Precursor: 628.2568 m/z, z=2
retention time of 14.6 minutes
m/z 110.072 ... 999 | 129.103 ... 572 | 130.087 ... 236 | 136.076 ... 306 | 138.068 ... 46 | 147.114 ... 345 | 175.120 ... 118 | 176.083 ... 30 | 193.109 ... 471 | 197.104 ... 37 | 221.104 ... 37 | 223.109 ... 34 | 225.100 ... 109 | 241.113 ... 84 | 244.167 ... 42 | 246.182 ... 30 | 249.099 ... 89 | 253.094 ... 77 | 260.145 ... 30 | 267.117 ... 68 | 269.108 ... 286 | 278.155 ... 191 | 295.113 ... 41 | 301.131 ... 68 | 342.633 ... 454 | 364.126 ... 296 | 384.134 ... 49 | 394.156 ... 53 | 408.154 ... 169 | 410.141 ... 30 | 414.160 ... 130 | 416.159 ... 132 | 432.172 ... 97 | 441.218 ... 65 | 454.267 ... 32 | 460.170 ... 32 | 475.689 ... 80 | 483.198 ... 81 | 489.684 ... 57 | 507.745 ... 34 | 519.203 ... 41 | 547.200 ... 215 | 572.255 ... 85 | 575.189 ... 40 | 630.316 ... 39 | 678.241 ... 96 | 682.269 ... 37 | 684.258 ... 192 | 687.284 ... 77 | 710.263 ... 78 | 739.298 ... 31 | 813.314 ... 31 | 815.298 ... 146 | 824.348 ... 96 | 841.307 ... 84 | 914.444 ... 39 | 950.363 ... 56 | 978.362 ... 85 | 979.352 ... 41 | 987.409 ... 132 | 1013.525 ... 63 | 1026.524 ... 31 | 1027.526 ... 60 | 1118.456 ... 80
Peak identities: 147.11 [y1 +K] | 278.16 [y2 +M] | 441.22 [y3 +Y] | 572.26 [y4 +M] | 687.28 [y5 +D] | 824.35 [y6 +H] | 987.41 [y7 +Y] | 1118.46 [y8 +M] | 269.11 [b2 +HM] | 432.17 [b3 +Y] | 684.26 [b5 +HD] | 342.63 [b5^2] | 815.30 [b6 +M] | 408.15 [b6^2] | 978.36 [b7 +Y] | 489.68 [b7^2] | 129.10 [y1-18] | 130.09 [y1-17] | 260.15 [y2-18] | 414.16 [b3-18] | 241.11 [a2] | 950.36 [a7] | 225.10 [HD-28 internal] | 253.09 [HD internal] | 267.12 [MY-28 internal] | 295.11 [MY internal] | 301.13 [YH internal] | 384.13 [HDM internal] | 410.14 [DMY internal] | 416.16 [YHD internal] | 547.20 [MYHD internal] | 110.07 [immonium H] | 136.08 [immonium Y]
Top hit: HMYHDMYMK (prob. 0.99)
Mass error: +0.5 ppm; Bonds covered: 8 of 8; Residues the ladder does not order: none

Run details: The protease here was trypsin. Spectra were acquired by HCD fragmentation.